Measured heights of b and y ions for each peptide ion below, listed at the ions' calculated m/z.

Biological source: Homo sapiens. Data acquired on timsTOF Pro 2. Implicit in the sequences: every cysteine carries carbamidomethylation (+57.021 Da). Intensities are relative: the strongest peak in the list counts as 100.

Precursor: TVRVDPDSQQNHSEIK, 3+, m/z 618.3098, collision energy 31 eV
260.1969 12 y2
307.1689 78 y5^2+
357.2245 59 b3
389.2395 25 y3
428.2196 100 y7^2+
476.2715 55 y4
535.7649 17 y9^2+
571.3198 43 b5
613.3304 45 y5
641.8047 88 y11^2+
668.3726 36 b6
699.3182 56 y12^2+
727.3734 15 y6
783.3995 46 b7
797.3662 7 b14^2+
853.9083 69 b15^2+
855.4319 39 y7
870.4316 12 b8
876.4372 49 y15^2+
998.4902 55 b9
1126.5487 42 b10
1185.5494 42 y10
1240.5917 6 b11

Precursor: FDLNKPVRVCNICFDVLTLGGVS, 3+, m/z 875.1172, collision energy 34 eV
205.1183 53 y2
319.1612 45 y4
432.2453 77 y5
533.2930 53 y6
672.3481 56 b11^2+
814.4457 43 b7
970.5469 16 b8
989.4873 26 b16^2+
1046.0293 63 b17^2+
1096.5532 57 b18^2+
1153.0952 62 b19^2+
1181.6060 26 b20^2+
1210.1167 100 b21^2+

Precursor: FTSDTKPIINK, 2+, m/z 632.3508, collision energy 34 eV
261.1557 100 y2
374.2398 77 y3
487.3239 67 y4
552.2300 54 b5
584.3766 39 y5
680.3250 56 b6
777.3777 56 b7
813.5193 59 y7
890.4618 60 b8
928.5462 74 y8
1003.5459 86 b9
1015.5782 67 y9
1116.6259 19 y10

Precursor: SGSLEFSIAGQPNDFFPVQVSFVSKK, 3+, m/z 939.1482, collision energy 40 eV
345.1768 35 b4
474.2195 25 b5
559.8320 63 y10^2+
621.2878 59 b6
633.3663 58 y11^2+
695.4086 20 y6
706.9005 11 y12^2+
708.3199 33 b7
821.4039 26 b8
821.4354 32 y14^2+
869.9618 44 y15^2+
892.4411 10 b9
922.5356 25 y8
949.4625 37 b10
962.5018 42 y17^2+
998.0204 100 y18^2+
1054.5624 37 y19^2+
1077.5211 53 b11
1098.0784 30 y20^2+
1118.6569 32 y10
1171.6127 28 y21^2+
1174.5739 37 b12
1236.1339 4 y22^2+
1265.7252 16 y11
1403.6438 18 b14
1412.7937 30 y12

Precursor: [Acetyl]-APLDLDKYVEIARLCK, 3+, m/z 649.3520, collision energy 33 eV
307.1435 55 y2
380.7285 100 y6^2+
420.2275 37 y3
445.2498 68 y7^2+
494.7841 99 y8^2+
529.2819 56 b9^2+
576.3286 16 y4
640.3632 45 y10^2+
647.3657 45 y5
697.8766 34 y11^2+
754.4187 79 y12^2+
760.4498 34 y6
795.4247 37 b7
811.9322 93 y13^2+
868.4742 67 y14^2+
889.4924 39 y7
917.0005 73 y15^2+
988.5608 59 y8
1151.6241 18 y9